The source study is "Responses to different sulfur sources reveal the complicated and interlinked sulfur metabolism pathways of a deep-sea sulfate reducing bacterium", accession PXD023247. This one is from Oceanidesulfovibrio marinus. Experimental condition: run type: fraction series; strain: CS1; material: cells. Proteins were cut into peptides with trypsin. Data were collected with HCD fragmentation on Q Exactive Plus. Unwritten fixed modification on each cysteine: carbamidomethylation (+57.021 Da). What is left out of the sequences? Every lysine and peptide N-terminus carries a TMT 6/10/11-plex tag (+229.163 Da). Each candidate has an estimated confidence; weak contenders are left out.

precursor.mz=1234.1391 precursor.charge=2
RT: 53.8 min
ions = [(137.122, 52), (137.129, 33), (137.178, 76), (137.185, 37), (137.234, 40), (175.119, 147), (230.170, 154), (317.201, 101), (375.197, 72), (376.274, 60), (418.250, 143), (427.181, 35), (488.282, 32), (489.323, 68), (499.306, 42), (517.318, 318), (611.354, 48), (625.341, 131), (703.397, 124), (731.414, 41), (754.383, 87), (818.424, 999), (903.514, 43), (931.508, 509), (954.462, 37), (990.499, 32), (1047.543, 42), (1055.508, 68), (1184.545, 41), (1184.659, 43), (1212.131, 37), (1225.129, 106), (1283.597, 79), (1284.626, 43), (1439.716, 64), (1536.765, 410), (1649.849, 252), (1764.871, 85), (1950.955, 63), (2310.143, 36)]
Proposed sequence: STVWDLPGVVETAEEHIAER - confident, 99%
Modifications: only the fixed ones
Monoisotopic mass: 2466.2594 Da
Precursor error: +1.7 ppm
Intensity explained: 86%
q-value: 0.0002
Residues the ladder does not order: G8-V9, A13-E14, A18-E19
Peak annotations:
ion	m/z
y1	175.119
whole tag	230.170
b1	317.201
y3	375.197
b2	418.250
y4	488.282
a3	489.323
b3-H2O	499.306
b3	517.318
y5	625.341
b4	703.397
y6	754.383
b5	818.424
a6	903.514
b6	931.508
y8	954.462
b16++	990.499
y9	1055.508
y10	1184.545
b9	1184.659
prec-H2O++	1225.129
y13	1439.716
y14	1536.765
y15	1649.849
y16	1764.871
y17	1950.955